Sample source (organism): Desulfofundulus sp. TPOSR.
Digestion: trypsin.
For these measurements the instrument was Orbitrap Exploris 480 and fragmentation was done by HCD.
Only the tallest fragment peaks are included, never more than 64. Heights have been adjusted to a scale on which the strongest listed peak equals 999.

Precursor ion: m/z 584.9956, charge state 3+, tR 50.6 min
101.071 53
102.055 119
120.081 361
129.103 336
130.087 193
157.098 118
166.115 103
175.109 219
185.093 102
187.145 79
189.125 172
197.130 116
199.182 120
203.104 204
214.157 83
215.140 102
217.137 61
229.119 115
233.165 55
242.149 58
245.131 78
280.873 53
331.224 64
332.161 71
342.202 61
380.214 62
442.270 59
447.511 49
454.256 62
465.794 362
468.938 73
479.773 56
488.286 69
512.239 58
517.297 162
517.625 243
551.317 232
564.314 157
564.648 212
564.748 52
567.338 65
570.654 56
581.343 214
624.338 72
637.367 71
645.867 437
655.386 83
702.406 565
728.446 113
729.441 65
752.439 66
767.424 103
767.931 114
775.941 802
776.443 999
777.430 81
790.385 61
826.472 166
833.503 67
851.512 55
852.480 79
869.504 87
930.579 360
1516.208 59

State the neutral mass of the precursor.
Neutral mass = 3 × (m/z − 1.00728) = 1751.965 Da.

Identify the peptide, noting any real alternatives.
TTFLEKLIAEFERR
Reliability: firm

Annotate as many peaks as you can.
- y2+, 331.224
- y2++, 166.115
- y8++, 517.297
- y9++, 581.343
- y10++, 645.867
- y11++, 702.406
- y12++, 775.941
- y13++, 826.472
- y13+++, 551.317
- b2+, 203.104
- y6-NH3+, 790.385
- y12-NH3++, 767.424
- b2-H2O+, 185.093
- b3-H2O+, 332.161
- a2+, 175.109
- Imm-E, 102.055
- Imm-F, 120.081
- y12-NH3++ isotope, 767.931
- y12++ isotope, 776.443